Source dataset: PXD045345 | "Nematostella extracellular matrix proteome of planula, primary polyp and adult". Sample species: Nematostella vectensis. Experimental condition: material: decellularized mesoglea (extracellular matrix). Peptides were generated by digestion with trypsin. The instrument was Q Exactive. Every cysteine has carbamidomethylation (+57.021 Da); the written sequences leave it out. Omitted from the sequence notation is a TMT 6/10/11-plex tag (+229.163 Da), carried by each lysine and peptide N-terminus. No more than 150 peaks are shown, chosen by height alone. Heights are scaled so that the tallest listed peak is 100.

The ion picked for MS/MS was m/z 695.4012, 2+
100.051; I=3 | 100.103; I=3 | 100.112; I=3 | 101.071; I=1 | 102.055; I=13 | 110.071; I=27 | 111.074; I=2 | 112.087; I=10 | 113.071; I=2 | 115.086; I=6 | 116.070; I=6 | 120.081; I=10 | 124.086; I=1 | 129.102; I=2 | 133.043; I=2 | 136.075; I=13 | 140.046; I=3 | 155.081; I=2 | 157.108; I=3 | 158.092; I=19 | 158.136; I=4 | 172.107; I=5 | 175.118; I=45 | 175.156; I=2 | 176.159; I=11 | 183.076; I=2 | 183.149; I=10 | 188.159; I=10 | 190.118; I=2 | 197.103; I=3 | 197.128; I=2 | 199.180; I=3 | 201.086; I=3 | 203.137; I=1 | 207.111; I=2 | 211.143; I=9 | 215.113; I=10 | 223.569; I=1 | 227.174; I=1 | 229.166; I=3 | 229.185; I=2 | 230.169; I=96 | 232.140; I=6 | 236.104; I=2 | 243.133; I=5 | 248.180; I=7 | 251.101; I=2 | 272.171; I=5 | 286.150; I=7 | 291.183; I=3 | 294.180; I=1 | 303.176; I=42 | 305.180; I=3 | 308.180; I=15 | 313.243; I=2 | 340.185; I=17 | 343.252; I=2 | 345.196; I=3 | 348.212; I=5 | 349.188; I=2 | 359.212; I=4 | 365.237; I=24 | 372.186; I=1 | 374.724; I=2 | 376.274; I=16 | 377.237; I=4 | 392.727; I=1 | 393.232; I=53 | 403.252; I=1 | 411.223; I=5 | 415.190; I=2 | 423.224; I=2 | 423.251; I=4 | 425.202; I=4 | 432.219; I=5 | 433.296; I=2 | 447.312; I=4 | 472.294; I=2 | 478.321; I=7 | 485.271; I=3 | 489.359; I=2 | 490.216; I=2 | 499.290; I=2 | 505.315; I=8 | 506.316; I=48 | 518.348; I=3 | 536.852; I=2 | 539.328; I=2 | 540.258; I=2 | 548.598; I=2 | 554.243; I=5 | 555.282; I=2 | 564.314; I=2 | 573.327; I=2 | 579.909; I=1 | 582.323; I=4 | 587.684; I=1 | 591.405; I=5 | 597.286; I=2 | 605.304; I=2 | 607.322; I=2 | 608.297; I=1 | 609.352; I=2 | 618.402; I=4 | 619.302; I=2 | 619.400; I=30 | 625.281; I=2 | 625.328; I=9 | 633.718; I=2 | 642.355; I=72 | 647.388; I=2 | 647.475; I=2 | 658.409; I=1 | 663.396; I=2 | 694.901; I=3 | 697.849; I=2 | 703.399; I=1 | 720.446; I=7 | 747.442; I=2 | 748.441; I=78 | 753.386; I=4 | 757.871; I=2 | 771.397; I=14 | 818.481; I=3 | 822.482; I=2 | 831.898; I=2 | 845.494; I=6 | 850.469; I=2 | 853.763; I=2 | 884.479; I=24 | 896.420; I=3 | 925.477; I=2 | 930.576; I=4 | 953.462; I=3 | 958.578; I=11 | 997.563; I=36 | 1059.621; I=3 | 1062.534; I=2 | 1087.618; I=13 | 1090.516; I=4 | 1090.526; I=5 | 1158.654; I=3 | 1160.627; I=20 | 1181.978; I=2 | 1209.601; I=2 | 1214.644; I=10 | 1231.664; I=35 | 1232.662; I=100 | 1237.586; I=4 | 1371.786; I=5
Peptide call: YLIEPLEAGR
Assignment confidence: confident, 99%
Elemental formula: C61[13C]4H105N14[15N]O18
Theoretical neutral mass: 1388.7867 Da
Share of listed intensity explained: 61%
Bond coverage: 9 of 9
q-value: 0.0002
Observed mass: 1388.788 Da
Order not shown by the fragments: none
Peak labels: 102.055: immonium E, 112.087: immonium R-NH3, 136.075: immonium Y, 157.108: y1-H2O, 158.092: y1-NH3, 175.118: y1, 183.076: int(EA-H2O), 183.149: int(PL-CO), 199.180: int(LI-CO), 201.086: int(EA), 211.143: int(PL), 215.113: y2-NH3, 227.174: int(LI), 230.169: tag ion, 232.140: y2, 243.133: int(IE), 286.150: y3-NH3, 303.176: y3, 340.185: int(IEP), 365.237: a1, 393.232: b1, 411.223: int(PLEA), 415.190: y4-NH3, 432.219: y4, 478.321: a2, 499.290: y9(2+), 506.316: b2, 591.405: a3, 619.400: b3, 625.328: y6-NH3, 642.355: y6, 720.446: a4, 748.441: b4, 753.386: y7-H2O, 771.397: y7, 845.494: b5, 884.479: y8, 930.576: a6, 958.578: b6, 997.563: y9, 1059.621: a7, 1087.618: b7, 1158.654: b8